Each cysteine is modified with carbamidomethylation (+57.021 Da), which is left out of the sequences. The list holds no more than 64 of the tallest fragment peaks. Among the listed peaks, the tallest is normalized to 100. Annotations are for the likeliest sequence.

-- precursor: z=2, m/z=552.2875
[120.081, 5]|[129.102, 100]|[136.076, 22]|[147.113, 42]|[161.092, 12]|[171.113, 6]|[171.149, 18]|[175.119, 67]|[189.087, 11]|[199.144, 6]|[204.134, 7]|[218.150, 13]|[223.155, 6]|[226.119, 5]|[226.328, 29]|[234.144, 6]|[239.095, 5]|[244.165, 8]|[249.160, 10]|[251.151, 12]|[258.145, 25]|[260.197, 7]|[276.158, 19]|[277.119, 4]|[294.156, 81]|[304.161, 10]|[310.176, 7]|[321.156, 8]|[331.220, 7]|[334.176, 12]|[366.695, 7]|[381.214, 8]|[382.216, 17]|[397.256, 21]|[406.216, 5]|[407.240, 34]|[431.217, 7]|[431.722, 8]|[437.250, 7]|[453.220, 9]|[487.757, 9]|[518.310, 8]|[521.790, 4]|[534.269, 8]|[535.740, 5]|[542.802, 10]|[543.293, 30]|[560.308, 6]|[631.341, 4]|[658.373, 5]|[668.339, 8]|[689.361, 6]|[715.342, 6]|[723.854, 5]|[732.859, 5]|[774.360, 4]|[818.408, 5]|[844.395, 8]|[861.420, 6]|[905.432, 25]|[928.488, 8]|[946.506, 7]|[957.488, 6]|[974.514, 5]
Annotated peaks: [(171.149, "a2"), (175.119, "y1"), (199.144, "b2"), (453.220, "y7^2+"), (689.361, "y5"), (818.408, "y6"), (905.432, "y7")]
Likeliest peptide: VVSEEEKQR
Estimated confidence: 99%
Not ruled out: none found
Formula: C45H78N14O18; Monoisotopic mass: 1102.5619 Da; Error: -1.3 ppm; Cleavages seen: 4 of 8; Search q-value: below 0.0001; Protein: Coiled-coil domain-containing protein 43 (Ccdc43, Q5BK07); Protein's organism: Rattus norvegicus; Stretches of unproven order: E5-Q8

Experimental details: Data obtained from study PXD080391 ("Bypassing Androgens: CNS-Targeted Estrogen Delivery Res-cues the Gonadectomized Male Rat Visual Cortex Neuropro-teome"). In terms of species, the sample is from Rattus norvegicus. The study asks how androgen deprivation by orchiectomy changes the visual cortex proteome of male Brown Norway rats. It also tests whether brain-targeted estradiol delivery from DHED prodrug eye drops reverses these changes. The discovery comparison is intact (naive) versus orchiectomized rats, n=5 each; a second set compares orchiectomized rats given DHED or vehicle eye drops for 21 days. Sample conditions: strain: Brown Norway; material: visual cortex. Proteolysis: trypsin. Measurements were performed with Orbitrap Exploris 480 as the instrument.